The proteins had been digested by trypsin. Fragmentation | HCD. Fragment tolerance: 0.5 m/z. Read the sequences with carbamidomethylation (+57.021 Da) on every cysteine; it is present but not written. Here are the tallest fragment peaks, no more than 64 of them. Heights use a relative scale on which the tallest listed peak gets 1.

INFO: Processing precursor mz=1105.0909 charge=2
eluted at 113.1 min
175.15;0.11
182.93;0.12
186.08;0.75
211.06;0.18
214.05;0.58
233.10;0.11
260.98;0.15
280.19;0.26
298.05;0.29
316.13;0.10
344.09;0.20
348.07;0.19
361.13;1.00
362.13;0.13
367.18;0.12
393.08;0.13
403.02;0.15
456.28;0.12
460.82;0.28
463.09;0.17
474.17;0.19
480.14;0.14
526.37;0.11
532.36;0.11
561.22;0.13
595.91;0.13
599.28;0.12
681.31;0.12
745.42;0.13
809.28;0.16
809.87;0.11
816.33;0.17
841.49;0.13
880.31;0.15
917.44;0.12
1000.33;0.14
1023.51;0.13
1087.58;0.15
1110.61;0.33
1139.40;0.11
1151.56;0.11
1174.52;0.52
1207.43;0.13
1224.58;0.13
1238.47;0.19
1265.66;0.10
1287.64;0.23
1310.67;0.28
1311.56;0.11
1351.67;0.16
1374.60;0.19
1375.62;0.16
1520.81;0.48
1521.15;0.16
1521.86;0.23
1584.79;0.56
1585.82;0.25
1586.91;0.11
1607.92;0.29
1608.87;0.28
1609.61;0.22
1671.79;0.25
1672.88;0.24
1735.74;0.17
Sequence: NVFISPLSISSALAM[Oxidation]VLM[Oxidation]GAR (50%); NVFISPLSLSSALAM[Oxidation]VLM[Oxidation]GAR (50%)
Leucine and isoleucine cannot be told apart here.
Precursor neutral mass: 2208.167 Da
Peak labels (top candidate):
- 175.15: y1
- 186.08: a2
- 214.05: b2
- 344.09: b3-NH3
- 361.13: b3
- 362.13: b3 13C
- 456.28: b4-H2O
- 474.17: b4
- 561.22: b5
- 809.28: y7
- 841.49: b8-NH3
- 880.31: y8
- 1151.56: y11
- 1238.47: y12
- 1351.67: y13
- 1735.74: y17